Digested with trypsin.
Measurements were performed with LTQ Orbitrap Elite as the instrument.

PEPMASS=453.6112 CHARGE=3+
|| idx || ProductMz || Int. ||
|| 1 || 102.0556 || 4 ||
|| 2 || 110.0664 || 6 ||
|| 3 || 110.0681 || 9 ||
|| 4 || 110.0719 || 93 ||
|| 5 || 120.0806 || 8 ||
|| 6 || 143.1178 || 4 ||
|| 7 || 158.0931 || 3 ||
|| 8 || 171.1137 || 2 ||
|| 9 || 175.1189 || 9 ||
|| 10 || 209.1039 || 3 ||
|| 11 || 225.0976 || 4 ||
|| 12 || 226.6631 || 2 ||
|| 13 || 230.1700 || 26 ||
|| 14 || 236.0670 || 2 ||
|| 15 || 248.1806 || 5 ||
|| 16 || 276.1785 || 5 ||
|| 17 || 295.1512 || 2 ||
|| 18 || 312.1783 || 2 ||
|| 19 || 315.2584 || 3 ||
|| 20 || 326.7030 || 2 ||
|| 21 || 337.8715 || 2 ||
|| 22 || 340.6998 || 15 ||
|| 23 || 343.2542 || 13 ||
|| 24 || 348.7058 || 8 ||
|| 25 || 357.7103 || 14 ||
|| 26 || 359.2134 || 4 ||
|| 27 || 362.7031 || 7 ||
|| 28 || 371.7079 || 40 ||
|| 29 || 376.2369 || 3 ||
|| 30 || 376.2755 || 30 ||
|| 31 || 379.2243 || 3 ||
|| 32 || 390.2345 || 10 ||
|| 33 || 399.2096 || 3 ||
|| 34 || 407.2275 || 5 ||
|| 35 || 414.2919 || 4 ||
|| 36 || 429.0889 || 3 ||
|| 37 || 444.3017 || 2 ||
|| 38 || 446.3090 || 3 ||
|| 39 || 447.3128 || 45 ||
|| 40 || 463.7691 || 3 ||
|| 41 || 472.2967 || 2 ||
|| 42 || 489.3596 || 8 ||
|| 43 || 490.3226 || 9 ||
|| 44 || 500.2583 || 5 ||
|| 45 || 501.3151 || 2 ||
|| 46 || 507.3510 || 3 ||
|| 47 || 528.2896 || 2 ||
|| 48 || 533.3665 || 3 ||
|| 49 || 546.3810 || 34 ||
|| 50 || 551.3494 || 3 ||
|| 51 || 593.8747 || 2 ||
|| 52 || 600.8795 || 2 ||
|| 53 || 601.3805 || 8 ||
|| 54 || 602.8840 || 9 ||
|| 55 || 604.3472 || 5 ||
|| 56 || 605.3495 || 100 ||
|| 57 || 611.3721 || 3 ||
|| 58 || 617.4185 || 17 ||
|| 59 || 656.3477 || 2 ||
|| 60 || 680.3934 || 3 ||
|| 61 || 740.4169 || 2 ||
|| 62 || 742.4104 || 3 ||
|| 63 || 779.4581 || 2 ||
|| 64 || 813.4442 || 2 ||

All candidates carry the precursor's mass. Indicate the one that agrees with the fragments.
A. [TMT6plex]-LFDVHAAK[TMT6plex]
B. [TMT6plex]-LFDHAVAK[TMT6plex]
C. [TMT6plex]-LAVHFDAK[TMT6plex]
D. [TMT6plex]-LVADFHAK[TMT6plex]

B - [TMT6plex]-LFDHAVAK[TMT6plex]. How many b and y ions match? 5 for A, 11 for B, 4 for C and 3 for D.

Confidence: 99%
Ion assignments: 110.0719 is immonium H; 120.0806 is immonium F; 143.1178 is int(AV-CO); 171.1137 is int(AV); 209.1039 is int(HA); 230.1700 is cleaved tag; 315.2584 is a1; 343.2542 is b1; 362.7031 is b4-H2O(2+); 371.7079 is b4(2+); 376.2755 is y1; 407.2275 is b5(2+); 447.3128 is y2; 490.3226 is b2; 546.3810 is y3; 605.3495 is b3; 617.4185 is y4; 742.4104 is b4; 813.4442 is b5